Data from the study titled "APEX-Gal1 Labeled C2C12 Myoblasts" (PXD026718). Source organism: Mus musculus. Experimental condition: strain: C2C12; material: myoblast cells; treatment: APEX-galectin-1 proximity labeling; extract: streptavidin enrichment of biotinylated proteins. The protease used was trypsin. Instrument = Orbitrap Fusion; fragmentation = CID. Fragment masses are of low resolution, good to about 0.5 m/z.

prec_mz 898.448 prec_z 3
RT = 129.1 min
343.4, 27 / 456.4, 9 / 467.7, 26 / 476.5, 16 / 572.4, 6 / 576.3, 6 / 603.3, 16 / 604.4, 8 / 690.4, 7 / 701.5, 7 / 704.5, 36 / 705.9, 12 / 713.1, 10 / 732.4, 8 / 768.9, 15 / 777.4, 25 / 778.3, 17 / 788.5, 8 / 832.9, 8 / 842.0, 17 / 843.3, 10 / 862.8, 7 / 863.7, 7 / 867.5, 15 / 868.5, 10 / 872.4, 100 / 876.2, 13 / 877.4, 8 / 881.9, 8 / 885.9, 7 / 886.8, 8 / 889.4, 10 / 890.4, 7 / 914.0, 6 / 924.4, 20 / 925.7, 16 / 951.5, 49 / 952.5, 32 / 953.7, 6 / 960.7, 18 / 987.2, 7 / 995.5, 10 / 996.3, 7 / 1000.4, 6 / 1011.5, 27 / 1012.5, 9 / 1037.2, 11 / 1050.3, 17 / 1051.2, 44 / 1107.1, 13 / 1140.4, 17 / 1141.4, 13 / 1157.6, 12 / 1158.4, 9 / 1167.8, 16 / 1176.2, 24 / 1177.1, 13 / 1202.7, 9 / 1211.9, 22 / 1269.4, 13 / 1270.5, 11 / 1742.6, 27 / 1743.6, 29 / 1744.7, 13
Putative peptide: YSETLK(+229.16)PDNFEESGYTFIAPR (prob. 99%)
Monoisotopic mass: 2692.3224 Da | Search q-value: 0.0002 | Protein's organism: Mus musculus
Assignments: 456.4: y_4; 476.5: b_6++; 576.3: b_5-H2O; 603.3: y_5; 604.4: y_5 13C; 704.5: y_6; 713.1: b_10++; 777.4: b_11++; 832.9: b_12-H2O++; 842.0: b_12++; 862.8: y_15-H2O++; 867.5: y_7; 868.5: y_7 13C; 872.4: y_15++; 885.9: b_13++; 914.0: b_14++; 924.4: y_8; 951.5: b_6; 952.5: b_6 13C; 995.5: b_15++; 1011.5: y_9; 1012.5: y_9 13C; 1037.2: b_16-H2O++; 1107.1: y_17++; 1140.4: y_10; 1141.4: y_10 13C; 1157.6: y_18++; 1176.2: b_18++; 1202.7: b_19-H2O++; 1211.9: b_19++; 1269.4: y_11; 1270.5: y_11 13C